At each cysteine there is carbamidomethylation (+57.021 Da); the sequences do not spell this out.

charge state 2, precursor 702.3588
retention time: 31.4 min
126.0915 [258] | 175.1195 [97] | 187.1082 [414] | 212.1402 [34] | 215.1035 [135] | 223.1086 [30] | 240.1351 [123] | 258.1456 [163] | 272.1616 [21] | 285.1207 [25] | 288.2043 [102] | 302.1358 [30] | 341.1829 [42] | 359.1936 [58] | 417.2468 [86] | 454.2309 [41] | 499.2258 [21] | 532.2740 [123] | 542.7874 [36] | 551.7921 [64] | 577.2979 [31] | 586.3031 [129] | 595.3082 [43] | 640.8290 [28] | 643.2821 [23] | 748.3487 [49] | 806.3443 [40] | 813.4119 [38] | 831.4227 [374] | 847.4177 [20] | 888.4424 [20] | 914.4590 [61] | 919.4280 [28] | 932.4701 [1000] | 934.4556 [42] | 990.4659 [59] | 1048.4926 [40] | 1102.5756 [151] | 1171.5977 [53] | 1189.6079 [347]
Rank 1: DVSK[+42.0106]TEK[+42.0106]DEIR
Assignment confidence: 90%
Mods: acetylation on K4 and acetylation on K7 | Formula: C58H98N16O24 | Monoisotopic mass: 1402.6940 Da | Share of listed intensity explained: 89% | Cleavages seen: 8 of 10 | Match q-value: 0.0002 | Protein match: Protein YOP1 (YOP1, Q12402) | Residues: 155-165 | Organism: Saccharomyces cerevisiae | Stretches of unproven order: D1-V2, E6-K7
Matched peaks: 126.0915 is imm K(ac)-NH3; 175.1195 is y1; 187.1082 is a2; 215.1035 is b2; 240.1351 is SK[+42.0106]-H2O internal; 258.1456 is SK[+42.0106] internal; 272.1616 is K[+42.0106]T internal; 288.2043 is y2; 302.1358 is b3; 341.1829 is SK[+42.0106]T-H2O internal; 359.1936 is SK[+42.0106]T internal; 417.2468 is y3; 454.2309 is b4-H2O; 532.2740 is y4; 542.7874 is y8-H2O^2; 551.7921 is y8^2; 586.3031 is y9-H2O^2; 595.3082 is y9^2; 813.4119 is y6-H2O; 831.4227 is y6; 914.4590 is y7-H2O; 932.4701 is y7; 1102.5756 is y8; 1171.5977 is y9-H2O; 1189.6079 is y9

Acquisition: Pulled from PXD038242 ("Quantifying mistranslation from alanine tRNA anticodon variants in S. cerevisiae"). The biological source of the sample is Saccharomyces cerevisiae. The proteins were cleaved with trypsin. For these measurements the instrument was Orbitrap Eclipse and fragmentation was done by HCD.